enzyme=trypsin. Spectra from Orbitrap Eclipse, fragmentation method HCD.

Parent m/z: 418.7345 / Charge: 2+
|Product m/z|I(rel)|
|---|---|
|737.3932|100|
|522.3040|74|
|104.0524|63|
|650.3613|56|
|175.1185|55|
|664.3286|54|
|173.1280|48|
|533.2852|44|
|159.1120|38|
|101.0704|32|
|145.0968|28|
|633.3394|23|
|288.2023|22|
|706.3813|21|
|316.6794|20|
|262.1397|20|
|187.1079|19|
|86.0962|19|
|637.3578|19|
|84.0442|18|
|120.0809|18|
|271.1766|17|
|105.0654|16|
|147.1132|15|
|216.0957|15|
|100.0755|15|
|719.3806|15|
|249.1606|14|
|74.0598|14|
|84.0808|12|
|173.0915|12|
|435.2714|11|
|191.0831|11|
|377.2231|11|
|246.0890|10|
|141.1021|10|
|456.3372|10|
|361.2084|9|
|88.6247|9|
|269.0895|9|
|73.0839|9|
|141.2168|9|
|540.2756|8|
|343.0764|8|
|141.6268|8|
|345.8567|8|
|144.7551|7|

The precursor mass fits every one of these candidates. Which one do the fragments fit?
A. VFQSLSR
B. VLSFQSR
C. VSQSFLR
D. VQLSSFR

Answer C: VSQSFLR. Looking at matched b and y ions, we get 2 for A, 2 for B, 7 for C and 2 for D.

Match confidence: very strong
Matched peaks: imm Q-NH3 (84.0442), imm L/I (86.0962), imm Q (101.0704), imm F (120.0809), a2 (159.1120), y1 (175.1185), b2 (187.1079), internal-SQ (216.0957), y2-NH3 (271.1766), y2 (288.2023), y5-H2O(2+) (316.6794), y3 (435.2714), y4 (522.3040), y5-NH3 (633.3394), y5 (650.3613), y6-H2O (719.3806), y6 (737.3932)